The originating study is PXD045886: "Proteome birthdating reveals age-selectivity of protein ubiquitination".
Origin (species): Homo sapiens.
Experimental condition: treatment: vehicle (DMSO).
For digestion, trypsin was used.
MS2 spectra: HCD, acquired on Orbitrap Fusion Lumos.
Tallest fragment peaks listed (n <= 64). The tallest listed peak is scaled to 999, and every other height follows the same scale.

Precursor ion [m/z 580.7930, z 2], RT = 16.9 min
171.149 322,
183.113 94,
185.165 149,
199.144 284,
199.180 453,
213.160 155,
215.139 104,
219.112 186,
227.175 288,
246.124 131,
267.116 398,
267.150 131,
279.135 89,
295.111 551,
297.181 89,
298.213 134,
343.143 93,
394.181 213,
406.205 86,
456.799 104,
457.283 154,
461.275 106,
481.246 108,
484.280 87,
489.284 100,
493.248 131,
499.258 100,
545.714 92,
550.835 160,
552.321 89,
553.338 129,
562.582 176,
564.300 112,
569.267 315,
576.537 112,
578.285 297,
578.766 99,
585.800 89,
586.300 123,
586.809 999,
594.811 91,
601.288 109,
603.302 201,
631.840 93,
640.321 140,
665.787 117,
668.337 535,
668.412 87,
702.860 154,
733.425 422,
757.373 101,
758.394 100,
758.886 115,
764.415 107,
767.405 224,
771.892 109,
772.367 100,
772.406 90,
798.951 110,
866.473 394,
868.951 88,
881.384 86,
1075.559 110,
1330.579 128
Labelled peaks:
| m/z | ion |
|---|---|
| 406.205 | y4 |
| 569.267 | y5 |
| 668.337 | y6 |
| 767.405 | y7 |
| 866.473 | y8 |
| 499.258 | y9++ |
| 295.111 | b2 |
| 394.181 | b3 |
| 493.248 | b4 |
| 267.116 | a2 |
| 298.213 | VVV internal |
| 461.275 | VVVY internal |
Possible sequences:
1. YMVVVYSSGR (secure, 99%)
Modifications: none; Precursor mass error: +1.6 ppm; Matched intensity: 28%; Protein: Protein phosphatase Slingshot homolog 1 (SSH1, Q8WYL5); Protein positions: 107-116; Species: Homo sapiens; Stretches of unproven order: S7-R10